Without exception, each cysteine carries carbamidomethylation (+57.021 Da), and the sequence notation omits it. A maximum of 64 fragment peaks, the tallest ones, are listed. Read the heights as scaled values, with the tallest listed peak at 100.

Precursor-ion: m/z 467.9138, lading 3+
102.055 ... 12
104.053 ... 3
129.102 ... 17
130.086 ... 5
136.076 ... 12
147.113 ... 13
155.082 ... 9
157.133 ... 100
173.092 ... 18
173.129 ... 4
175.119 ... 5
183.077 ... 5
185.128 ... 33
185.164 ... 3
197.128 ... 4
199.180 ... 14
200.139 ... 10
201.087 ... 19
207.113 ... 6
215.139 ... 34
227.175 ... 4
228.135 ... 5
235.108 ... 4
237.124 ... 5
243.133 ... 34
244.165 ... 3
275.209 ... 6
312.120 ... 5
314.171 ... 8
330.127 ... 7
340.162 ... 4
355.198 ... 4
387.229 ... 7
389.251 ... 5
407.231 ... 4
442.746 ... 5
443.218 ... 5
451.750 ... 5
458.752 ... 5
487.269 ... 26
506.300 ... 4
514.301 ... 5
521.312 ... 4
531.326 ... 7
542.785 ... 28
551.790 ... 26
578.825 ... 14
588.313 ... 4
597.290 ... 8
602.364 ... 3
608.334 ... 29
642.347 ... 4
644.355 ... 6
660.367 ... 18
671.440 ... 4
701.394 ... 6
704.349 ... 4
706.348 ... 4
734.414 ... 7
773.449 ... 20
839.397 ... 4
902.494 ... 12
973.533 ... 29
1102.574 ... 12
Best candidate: NMDRPTANLTLR (high)
Elemental formula: C57H100N20O19S; Monoisotopic mass: 1400.7194 Da; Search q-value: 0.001; Observed mass: 1400.720 Da; Residues the ladder does not order: N1-M2, R4-L9, T10-L11
Ion assignments:
mz,ion
175.119,y1
389.251,y3
521.312,y9^2
578.825,y10^2
104.053,Imm-M
Probable second peptide in the scan: ALIEAELEQQKK (3+), giving y1 147.113, b2 185.128, y2 275.209, y4 531.326, y5 660.367, y6 773.449, y7 902.494, y8 973.533, y9 1102.574

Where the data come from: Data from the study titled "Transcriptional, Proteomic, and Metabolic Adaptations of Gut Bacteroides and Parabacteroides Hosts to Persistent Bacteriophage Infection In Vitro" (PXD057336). Digestion: trypsin. Instrument: Orbitrap Exploris 480 (fragmentation by HCD).